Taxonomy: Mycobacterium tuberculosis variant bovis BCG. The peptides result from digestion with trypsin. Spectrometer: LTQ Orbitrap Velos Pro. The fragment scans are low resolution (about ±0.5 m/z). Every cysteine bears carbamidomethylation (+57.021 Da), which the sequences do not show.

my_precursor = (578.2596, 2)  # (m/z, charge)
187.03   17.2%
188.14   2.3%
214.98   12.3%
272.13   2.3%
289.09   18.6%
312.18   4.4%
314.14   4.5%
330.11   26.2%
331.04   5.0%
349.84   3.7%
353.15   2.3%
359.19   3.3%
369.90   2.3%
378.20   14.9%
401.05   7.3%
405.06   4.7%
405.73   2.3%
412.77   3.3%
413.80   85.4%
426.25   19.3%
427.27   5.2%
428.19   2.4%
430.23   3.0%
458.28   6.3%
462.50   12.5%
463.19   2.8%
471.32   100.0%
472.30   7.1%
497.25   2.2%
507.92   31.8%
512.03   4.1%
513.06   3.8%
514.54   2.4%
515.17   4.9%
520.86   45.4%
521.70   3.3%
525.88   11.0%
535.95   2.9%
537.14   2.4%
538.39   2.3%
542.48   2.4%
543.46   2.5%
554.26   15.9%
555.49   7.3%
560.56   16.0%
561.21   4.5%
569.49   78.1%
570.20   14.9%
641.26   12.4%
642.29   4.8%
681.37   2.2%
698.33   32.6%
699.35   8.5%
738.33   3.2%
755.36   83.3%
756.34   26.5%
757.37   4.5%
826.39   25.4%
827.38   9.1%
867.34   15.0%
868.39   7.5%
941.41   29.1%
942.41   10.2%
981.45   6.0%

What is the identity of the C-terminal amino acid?
R = arginine.

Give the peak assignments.
289.09,y2 +NR
426.25,y3 +H
554.26,y4 +Q
641.26,y5 +S
698.33,y6 +G
755.36,y7 +G
378.20,y7(2+)
826.39,y8 +A
413.80,y8(2+)
941.41,y9 +D
471.32,y9(2+)
520.86,y10(2+) +V
214.98,b2 +DV
330.11,b3 +D
401.05,b4 +A
458.28,b5 +G
515.17,b6 +G
867.34,b9 +SQH
981.45,b10 +N
272.13,y2-17
681.37,y6-17
738.33,y7-17
497.25,b6-18
187.03,a2
569.49,p-18(2+)
570.20,p-17(2+)
427.27,y3+i
642.29,y5+i
699.35,y6+i
756.34,y7+i
827.38,y8+i
868.39,b9+i
942.41,y9+i

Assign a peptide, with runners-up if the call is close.
DVDAGGSQHNR 0.99

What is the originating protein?
Serine/threonine-protein kinase PknB (pknB, P9WI81), residues 592 to 602.